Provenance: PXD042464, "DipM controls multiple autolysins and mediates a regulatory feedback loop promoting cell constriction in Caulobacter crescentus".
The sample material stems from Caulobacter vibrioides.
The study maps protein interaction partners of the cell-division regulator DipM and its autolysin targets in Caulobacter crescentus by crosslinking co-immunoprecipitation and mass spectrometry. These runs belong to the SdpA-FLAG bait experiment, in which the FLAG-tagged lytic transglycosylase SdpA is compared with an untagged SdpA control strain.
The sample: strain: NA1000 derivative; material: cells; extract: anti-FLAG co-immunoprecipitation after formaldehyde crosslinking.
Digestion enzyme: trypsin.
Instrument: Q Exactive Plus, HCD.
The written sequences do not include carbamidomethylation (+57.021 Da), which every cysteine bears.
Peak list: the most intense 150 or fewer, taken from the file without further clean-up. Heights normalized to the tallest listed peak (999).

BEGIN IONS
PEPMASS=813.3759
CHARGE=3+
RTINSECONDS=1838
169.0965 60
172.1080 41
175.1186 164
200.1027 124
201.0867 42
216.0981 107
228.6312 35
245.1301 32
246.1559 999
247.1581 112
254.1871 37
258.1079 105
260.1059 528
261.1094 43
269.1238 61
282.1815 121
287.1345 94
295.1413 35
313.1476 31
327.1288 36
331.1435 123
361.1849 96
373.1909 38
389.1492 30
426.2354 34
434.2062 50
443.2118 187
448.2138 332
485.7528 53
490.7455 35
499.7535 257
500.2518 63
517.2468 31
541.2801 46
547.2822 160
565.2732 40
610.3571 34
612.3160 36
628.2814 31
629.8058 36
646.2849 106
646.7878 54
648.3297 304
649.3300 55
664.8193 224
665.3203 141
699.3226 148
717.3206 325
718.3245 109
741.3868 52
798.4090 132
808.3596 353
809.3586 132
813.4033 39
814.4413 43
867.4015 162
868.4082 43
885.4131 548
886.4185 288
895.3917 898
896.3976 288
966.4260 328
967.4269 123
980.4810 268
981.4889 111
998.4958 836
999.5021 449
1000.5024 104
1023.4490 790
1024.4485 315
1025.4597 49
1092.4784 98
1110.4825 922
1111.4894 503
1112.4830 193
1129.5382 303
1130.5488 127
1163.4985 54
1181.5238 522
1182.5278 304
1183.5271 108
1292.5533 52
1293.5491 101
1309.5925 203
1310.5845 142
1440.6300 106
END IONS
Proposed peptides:
#1 EAGMKEAPAIMQASGASCTVSDAR, probability 0.99
PTMs: only the fixed ones | Chemical formula: C97H164N30O37S3 | Precursor error: +0.9 ppm | Backbone bonds with an ion: 21 of 23 | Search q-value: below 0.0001 | From protein: Uncharacterized protein (CCNA_00398, A0A0H3C6R0) | Organism: Caulobacter vibrioides | Measured neutral mass: 2437.106 Da
Identified fragments: {"246.1559": "y2", "1110.4825": "y11", "895.3917": "y8", "998.4958": "b10", "1023.4490": "y10", "885.4131": "b9", "260.1059": "internal MQ", "1181.5238": "y12", "1111.4894": "y11 13C", "999.5021": "b10 13C", "808.3596": "y7", "448.2138": "y4", "966.4260": "y9", "717.3206": "b7", "1024.4485": "y10 13C", "1182.5278": "y12 13C", "648.3297": "y6", "1129.5382": "b11", "896.3976": "y8 13C", "886.4185": "b9 13C", "980.4810": "b10-H2O", "499.7535": "b10++", "664.8193": "b13++", "1112.4830": "y11 13C2", "443.2118": "b9++", "175.1186": "y1", "867.4015": "b9-H2O", "547.2822": "y5", "665.3203": "b13++ 13C", "809.3586": "y7 13C", "1130.5488": "b11 13C", "200.1027": "internal QA", "967.4269": "y9 13C", "331.1435": "internal MQA", "282.1815": "internal PAI", "247.1581": "y2 13C", "981.4889": "b10-H2O 13C", "718.3245": "b7 13C", "1183.5271": "y12 13C2", "216.0981": "y4-NH3++", "1440.6300": "y14", "646.2849": "b6", "258.1079": "b3", "1000.5024": "b10 13C2", "1092.4784": "y11-H2O", "361.1849": "y3", "287.1345": "internal QAS", "500.2518": "b10++ 13C", "269.1238": "internal QAS-H2O", "169.0965": "internal AP", "649.3300": "y6 13C", "1163.4985": "y12-H2O", "1292.5533": "y13-NH3", "434.2062": "b9-H2O++", "1025.4597": "y10 13C2", "541.2801": "internal PAIMQ", "261.1094": "internal MQ 13C", "868.4082": "b9-H2O 13C", "201.0867": "b2", "172.1080": "internal QA-CO", "565.2732": "b11++", "373.1909": "internal IMQ", "612.3160": "internal PAIMQA", "490.7455": "b10-H2O++", "426.2354": "internal KEAP", "245.1301": "internal IM", "517.2468": "b5", "389.1492": "b4"}